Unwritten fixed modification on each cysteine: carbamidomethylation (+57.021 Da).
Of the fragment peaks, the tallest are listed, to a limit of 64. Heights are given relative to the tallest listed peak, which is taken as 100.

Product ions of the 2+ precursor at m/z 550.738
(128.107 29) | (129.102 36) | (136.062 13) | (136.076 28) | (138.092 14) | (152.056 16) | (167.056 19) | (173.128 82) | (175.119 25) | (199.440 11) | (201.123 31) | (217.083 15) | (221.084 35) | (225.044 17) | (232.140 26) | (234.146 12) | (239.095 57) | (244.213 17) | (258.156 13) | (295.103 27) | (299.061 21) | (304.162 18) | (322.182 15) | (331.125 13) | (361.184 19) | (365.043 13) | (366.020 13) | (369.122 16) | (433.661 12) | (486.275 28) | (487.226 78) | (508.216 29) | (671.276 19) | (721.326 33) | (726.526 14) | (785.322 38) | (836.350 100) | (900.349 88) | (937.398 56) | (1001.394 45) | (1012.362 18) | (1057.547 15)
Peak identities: 136.076 (immonium Y), 173.128 (a2), 175.119 (y1), 201.123 (b2), 232.140 (y2), 331.125 (TDN internal), 361.184 (y3), 508.216 (y4), 671.276 (y5), 721.326 (y6-64), 785.322 (y6), 836.350 (y7-64), 900.349 (y7), 937.398 (y8-64), 1001.394 (y8)
Sequences that fit:
* VTDNYM(ox)EGR, probability 99%
Molecular formula: C44H69N13O18S; Monoisotopic mass: 1099.4604 Da; Bond coverage: 8 of 8; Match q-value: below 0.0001; Order taken from the database: none

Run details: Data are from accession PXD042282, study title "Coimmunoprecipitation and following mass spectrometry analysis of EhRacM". The sample material stems from Entamoeba histolytica HM-1:IMSS. Conditions of this sample: strain: HM-1:IMSS; material: trophozoites; genotype: HA-EhRacM overexpression; treatment: DSP crosslinking; medium: BIS medium; extract: anti-HA co-immunoprecipitation eluate. Cleavage enzyme: trypsin. The measurements were made on Orbitrap Fusion Lumos.